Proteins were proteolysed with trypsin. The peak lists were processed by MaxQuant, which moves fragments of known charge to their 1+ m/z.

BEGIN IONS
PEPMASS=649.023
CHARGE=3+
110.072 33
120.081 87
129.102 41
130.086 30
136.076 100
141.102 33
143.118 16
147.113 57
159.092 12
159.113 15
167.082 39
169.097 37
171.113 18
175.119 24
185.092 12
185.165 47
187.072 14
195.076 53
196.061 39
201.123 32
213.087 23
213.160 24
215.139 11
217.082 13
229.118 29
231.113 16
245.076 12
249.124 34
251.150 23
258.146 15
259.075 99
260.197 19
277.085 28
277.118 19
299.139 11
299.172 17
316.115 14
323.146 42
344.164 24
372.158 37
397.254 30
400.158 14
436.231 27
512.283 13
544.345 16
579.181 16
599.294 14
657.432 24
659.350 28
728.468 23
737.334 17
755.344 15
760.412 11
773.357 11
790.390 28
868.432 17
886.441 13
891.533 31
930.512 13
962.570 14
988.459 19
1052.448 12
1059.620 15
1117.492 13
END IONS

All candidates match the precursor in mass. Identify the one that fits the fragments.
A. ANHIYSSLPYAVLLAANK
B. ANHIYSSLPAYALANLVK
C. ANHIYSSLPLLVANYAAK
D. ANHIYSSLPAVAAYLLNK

Option B. Counting the matched b and y ions gives 9 for A, 12 for B, 8 for C and 9 for D.

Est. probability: 0.99
Fragment matches:
110.072  Imm-H
129.102  y1-H2O
130.086  y1-NH3
136.076  Imm-Y
147.113  y1
299.172  internal LAN
323.146  b3
436.231  b4
544.345  y5
599.294  b5
657.432  y6
728.468  y7
755.344  b7-H2O
773.357  b7
868.432  b8-H2O
886.441  b8
891.533  y8
962.570  y9
1059.620  y10